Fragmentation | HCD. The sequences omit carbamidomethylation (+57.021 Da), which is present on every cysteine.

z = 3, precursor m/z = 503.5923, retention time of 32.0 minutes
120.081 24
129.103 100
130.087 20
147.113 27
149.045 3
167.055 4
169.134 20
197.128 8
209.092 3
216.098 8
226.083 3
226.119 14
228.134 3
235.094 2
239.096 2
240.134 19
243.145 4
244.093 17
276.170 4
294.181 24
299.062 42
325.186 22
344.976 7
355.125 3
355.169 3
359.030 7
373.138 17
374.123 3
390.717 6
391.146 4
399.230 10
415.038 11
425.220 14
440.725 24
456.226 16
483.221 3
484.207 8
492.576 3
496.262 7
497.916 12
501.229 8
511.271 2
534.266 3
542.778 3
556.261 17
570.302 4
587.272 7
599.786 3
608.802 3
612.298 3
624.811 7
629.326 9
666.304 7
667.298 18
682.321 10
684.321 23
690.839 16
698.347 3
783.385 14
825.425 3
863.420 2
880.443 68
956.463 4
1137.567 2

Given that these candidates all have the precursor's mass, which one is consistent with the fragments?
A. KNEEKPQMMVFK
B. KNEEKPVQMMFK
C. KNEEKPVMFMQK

The answer is KNEEKPVQMMFK, option B. Compare the matched b and y ions: 11 for A, 13 for B and 10 for C.

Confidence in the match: very strong
Matched peaks:
imm F 120.081
y1-H2O 129.103
y1-NH3 130.087
y1 147.113
int. PV-CO 169.134
int. PV 197.128
int. NE-CO 216.098
int. NE-H2O 226.083
b2-NH3 226.119
int. VQ 228.134
b2 243.145
int. NE 244.093
y2-H2O 276.170
y2 294.181
int. PVQ 325.186
int. NEE-H2O 355.125
int. NEE 373.138
int. QMM 391.146
y3 425.220
y7 2+ 440.725
int. PVQM 456.226
b4-H2O 483.221
b4-NH3 484.207
y8-NH3 2+ 496.262
p-NH3 3+ 497.916
b4 501.229
b9-NH3 2+ 534.266
b9 2+ 542.778
y4 556.261
int. PVQMM 587.272
b10-NH3 2+ 599.786
b5-NH3 612.298
y10-H2O 2+ 624.811
b5 629.326
y5-NH3 667.298
y11-NH3 2+ 682.321
y5 684.321
y11 2+ 690.839
y6 783.385
y7-NH3 863.420
y7 880.443